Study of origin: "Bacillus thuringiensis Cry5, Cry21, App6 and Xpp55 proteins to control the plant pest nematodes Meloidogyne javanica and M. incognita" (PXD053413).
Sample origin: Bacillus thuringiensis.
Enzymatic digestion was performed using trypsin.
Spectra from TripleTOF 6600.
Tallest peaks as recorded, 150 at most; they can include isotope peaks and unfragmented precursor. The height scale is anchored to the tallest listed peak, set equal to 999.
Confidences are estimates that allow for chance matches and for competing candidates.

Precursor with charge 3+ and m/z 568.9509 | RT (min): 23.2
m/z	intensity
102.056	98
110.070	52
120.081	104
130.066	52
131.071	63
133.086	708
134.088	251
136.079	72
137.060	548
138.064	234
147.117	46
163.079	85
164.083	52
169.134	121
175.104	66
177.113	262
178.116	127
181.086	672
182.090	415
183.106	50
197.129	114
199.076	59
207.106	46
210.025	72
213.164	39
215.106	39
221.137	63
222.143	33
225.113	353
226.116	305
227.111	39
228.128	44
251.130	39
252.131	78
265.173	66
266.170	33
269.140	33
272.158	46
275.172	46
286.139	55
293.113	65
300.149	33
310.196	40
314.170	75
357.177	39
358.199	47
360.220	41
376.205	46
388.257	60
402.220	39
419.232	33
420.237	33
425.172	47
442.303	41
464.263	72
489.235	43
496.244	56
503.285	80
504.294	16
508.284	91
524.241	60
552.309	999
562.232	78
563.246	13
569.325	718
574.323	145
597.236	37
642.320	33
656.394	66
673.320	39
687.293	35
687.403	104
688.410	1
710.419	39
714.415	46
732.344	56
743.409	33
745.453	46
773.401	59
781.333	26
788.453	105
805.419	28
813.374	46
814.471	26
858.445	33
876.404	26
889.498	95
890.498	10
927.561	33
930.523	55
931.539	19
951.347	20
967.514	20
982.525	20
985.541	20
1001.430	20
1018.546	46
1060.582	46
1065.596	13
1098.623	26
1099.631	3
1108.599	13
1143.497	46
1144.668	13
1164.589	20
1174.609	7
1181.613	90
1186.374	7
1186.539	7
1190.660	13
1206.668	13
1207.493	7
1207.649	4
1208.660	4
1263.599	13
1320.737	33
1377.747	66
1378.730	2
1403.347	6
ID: [Gln->pyro-Glu]-QSEPVYETTLADLQK - strong
Cleavages seen: 11 of 14 | Measured neutral mass: 1703.831 Da
Annotation: 275.172 = y2, 388.257 = y3, 503.285 = y4, 574.323 = y5, 687.403 = y6, 788.453 = y7, 889.498 = y8, 1018.546 = y9, 1181.613 = y10, 1377.747 = y12, 425.172 = b4, 524.241 = b5, 687.293 = b6, 1164.589 = y10-NH3, 1001.430 = b9-NH3, 496.244 = a5, 102.056 = Imm-E, 136.079 = Imm-Y, 688.410 = y6 isotope, 890.498 = y8 isotope